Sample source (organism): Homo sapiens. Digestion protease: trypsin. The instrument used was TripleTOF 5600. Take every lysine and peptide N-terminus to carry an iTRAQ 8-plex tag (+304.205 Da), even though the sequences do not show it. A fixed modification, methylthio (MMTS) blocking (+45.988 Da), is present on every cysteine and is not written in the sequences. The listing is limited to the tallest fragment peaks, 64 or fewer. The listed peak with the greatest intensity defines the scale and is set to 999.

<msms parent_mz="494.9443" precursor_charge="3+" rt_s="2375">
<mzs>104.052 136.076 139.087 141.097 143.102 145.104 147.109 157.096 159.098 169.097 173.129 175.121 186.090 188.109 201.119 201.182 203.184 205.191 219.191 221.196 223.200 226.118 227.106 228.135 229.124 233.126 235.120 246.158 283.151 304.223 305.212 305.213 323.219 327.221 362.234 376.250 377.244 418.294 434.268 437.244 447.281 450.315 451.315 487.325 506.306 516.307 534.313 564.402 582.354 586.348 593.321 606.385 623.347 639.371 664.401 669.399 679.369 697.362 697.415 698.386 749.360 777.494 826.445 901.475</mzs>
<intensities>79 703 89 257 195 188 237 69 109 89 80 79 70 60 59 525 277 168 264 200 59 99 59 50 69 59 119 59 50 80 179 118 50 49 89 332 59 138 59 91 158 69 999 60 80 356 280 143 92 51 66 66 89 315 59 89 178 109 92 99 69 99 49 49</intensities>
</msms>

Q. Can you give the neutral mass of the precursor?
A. Neutral mass = 3 × (m/z − 1.00728) = 1481.811 Da.

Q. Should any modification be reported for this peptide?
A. No modification to report.

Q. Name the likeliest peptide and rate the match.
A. AASYFGMK (99%)

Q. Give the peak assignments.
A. 451.315 y1, 136.076 immonium Y, 516.307 b3-H2O, 376.250 b1, 639.371 y3, 534.313 b3, 305.212 cleaved tag, 679.369 b4-H2O, 447.281 b2, 697.362 b4, 582.354 y2, 104.052 immonium M, 826.445 b5-H2O, 901.475 b6

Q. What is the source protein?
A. Sphingosine-1-phosphate lyase 1 (SGPL1, O95470), residues 248 to 255.

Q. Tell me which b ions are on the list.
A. b1, b2, b3, b4 and b6.